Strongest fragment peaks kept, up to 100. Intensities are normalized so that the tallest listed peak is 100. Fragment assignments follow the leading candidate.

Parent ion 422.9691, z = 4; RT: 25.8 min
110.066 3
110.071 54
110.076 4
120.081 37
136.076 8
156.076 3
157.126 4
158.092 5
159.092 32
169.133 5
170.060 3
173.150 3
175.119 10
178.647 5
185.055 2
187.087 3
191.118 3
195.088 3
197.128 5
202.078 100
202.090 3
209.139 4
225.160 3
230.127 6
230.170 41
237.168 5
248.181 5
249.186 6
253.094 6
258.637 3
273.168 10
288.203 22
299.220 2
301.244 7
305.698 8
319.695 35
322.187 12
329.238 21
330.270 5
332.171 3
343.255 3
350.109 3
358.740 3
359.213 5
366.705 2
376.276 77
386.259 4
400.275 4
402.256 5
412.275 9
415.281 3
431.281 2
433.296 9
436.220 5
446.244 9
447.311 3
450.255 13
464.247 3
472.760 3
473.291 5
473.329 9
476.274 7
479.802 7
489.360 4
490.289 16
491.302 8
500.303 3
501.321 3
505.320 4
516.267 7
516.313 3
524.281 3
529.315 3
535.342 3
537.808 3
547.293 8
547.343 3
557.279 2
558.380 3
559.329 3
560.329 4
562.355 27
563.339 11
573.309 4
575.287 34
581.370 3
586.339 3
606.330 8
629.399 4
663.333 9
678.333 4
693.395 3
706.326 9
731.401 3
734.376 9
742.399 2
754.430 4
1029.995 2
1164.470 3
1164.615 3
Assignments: y1 +R at 175.119 | y2 +F at 322.187 | y3²⁺ +H at 230.127 | y4 +G at 516.267 | y4²⁺ at 258.637 | y5 +F at 663.333 | y5²⁺ at 332.171 | y6 +A at 734.376 | y7²⁺ +H at 436.220 | b1 +(tmt)-V at 329.238 | b2 +M(ox) at 476.274 | y1-NH3 at 158.092 | b2-CH4SO at 412.275 | b5-CH4SO at 754.430 | a1 at 301.244 | immonium H at 110.071 | immonium F at 120.081 | cleaved tag at 230.170
Best candidate: (tmt)-VM(ox)INDHAFGHFR, 95%
PTMs: a TMT 6/10/11-plex tag on the N-terminus and oxidation on M2
Precursor mass error: +1.0 ppm
Explained intensity: 27%
Bond coverage: 9 of 11
Neutral mass: 1687.847 Da

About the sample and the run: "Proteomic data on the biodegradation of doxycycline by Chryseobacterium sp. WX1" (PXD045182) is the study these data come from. Organism(s): Chryseobacterium sp. P567. Experimental condition: strain: WX1; material: cells; time: 24 h; medium: doxycycline degradation medium. Protein digestion was performed with trypsin. Which instrument and fragmentation? Orbitrap Exploris 480 and HCD.